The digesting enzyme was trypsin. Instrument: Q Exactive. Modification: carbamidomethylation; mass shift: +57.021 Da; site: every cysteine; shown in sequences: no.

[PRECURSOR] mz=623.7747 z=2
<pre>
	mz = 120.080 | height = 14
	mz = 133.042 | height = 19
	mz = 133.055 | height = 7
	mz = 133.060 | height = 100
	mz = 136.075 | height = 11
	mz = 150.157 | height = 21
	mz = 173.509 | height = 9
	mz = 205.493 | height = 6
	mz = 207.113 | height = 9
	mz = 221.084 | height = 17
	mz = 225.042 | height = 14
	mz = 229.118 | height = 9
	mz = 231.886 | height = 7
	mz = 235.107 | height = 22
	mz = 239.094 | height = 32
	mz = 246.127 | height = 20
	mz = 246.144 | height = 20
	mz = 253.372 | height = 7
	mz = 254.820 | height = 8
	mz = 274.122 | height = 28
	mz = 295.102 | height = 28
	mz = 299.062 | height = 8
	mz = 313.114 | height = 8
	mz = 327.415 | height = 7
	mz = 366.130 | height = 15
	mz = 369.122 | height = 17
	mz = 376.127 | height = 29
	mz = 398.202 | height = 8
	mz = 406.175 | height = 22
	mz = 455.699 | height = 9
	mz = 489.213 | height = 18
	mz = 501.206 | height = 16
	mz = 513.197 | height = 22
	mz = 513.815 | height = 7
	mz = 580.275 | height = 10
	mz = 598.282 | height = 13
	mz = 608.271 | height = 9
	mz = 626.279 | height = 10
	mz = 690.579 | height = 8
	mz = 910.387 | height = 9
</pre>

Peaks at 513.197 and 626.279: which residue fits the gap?
Gap 113.082: leucine or isoleucine (L/I), residue mass 113.084.

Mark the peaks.
120.080 -> immonium F, 133.042 -> immonium C(cam), 133.060 -> y1+, 136.075 -> immonium Y, 207.113 -> a2+, 229.118 -> y2-NH3+, 235.107 -> b2+, 246.144 -> y2+, 366.130 -> SYD internal, 376.127 -> SQC internal, 406.175 -> y3+, 489.213 -> LSQC internal, 513.197 -> b4+, 598.282 -> a5+, 608.271 -> b5-H2O+, 626.279 -> b5+

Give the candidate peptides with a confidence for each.
FSYDLSQCIN, very high

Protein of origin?
Golgi membrane protein 1 (GOLM1, A0A9L0R3F3), residues 152 to 161.